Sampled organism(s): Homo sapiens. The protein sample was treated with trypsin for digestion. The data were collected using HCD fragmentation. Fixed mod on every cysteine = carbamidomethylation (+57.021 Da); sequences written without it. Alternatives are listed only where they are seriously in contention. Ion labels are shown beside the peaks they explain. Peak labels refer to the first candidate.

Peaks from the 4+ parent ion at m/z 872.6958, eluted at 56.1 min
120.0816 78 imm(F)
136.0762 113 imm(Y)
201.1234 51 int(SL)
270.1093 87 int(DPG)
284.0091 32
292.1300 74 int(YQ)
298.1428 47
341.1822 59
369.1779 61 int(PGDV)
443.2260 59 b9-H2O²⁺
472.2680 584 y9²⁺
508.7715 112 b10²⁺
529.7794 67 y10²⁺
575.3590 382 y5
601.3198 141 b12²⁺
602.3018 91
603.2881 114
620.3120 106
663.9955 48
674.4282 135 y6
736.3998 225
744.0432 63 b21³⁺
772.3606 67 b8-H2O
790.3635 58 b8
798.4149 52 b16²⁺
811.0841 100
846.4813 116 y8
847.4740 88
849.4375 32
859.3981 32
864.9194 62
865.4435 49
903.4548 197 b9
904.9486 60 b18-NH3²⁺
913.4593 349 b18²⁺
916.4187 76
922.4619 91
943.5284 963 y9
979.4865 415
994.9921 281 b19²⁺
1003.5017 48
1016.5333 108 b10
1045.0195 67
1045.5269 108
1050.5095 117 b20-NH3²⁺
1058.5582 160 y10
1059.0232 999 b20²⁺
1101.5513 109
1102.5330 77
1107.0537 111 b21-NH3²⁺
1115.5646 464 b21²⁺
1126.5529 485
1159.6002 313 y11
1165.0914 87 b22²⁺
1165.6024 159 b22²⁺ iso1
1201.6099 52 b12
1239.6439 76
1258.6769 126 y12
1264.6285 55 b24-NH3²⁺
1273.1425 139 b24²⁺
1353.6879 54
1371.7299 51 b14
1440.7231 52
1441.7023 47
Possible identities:
- RGETTSASLLNAGLSHTEYQIVTDPGDVPAFLK, probability 90%
Theoretical neutral mass: 3486.7631 Da; Bond coverage: 16 of 32; Protein: Solute carrier family 2, facilitated glucose transporter member 12 (SLC2A12, Q8TD20); Measured neutral mass: 3486.754 Da